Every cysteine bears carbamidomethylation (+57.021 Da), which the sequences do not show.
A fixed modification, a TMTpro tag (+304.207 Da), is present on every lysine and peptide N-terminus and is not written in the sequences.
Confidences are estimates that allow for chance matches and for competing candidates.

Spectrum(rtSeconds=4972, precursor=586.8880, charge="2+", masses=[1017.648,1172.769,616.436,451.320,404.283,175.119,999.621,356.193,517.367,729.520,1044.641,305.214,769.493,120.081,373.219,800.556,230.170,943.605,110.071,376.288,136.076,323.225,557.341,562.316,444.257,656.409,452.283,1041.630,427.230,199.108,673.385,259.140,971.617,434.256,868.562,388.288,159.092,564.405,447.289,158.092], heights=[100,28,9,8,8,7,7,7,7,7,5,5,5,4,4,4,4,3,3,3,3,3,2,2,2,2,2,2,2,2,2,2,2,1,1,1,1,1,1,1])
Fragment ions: y1+ +R 175.119; y3+ +PT 373.219; y4+ +A 444.257; y5+ +L 557.341; y6+ +V 656.409; y7+ +L 769.493; b1+ +V 404.283; b2+ +L 517.367; b3+ +V 616.436; b4+ +L 729.520; b5+ +A 800.556; y1-NH3+ 158.092; y2-NH3+ 259.140; y3-NH3+ 356.193; y4-NH3+ 427.230; a1+ 376.288; precursor+ 1172.769; tag ion 305.214
Peptide matches:
1) VLVLAPTR: near certain
Modifications: only the fixed ones | Theoretical neutral mass: 1171.7613 Da | Precursor mass error: +0.1 ppm | Share of listed intensity explained: 40% | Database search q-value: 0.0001 | Precursor neutral mass: 1171.761 Da | Order not fixed by the main ion series: P6-T7

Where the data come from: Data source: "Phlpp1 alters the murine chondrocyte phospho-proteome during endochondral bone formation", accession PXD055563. Taxon: Mus musculus. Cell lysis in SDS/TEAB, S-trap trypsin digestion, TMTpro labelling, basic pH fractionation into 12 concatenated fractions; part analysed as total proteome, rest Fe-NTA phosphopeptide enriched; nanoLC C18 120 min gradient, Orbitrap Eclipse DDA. Sample details: material: chondrocytes; extract: total protein (unenriched); fraction: 08. The protease here was trypsin.